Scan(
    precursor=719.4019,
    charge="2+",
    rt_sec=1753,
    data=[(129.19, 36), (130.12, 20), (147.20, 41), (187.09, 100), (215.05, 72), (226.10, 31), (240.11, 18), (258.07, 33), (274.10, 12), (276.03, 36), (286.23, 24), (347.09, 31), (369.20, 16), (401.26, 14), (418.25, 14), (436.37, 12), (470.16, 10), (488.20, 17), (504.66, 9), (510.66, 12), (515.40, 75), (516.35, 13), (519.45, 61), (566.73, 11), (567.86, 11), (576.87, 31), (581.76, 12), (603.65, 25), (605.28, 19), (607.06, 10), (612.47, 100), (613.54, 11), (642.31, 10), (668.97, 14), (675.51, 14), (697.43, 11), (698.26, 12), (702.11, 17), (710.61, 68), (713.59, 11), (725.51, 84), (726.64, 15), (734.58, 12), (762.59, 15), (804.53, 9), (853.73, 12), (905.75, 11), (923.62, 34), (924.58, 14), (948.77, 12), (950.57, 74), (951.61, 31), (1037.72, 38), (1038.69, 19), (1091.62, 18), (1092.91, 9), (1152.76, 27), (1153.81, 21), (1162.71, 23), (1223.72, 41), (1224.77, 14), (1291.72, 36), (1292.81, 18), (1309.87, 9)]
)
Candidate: TLADSPKPLPAAEK - 0.99
Chemical formula: C64H108N16O21 | Theoretical neutral mass: 1436.7875 Da | Precursor error: +1.2 ppm | Intensity explained: 74% | Bonds covered: 11 of 13 | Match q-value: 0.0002 | Neutral mass: 1436.789 Da
Assigned peaks:
mz,ion
129.19,y1-H2O
147.20,y1
187.09,a2
215.05,b2
276.03,y2
286.23,b3
347.09,y3
401.26,b4
418.25,y4
488.20,b5
515.40,y5
516.35,y5 isotope
519.45,y10++
576.87,y11++
612.47,y12++
668.97,y13++
710.61,p-H2O++
725.51,y7
726.64,y7 isotope
923.62,b9
924.58,b9 isotope
950.57,y9
951.61,y9 isotope
1037.72,y10
1038.69,y10 isotope
1091.62,b11
1152.76,y11
1153.81,y11 isotope
1162.71,b12
1223.72,y12
1224.77,y12 isotope
1291.72,b13
1292.81,b13 isotope

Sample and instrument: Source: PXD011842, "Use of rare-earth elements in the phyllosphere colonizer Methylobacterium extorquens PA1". Organism of origin: Methylorubrum extorquens PA1. Sample conditions: strain: PA1; material: bacterial cells. Proteolysis: trypsin. Instrument and fragmentation method: Orbitrap Fusion, HCD. Fragments were measured at unit resolution, so match them within 0.5 m/z.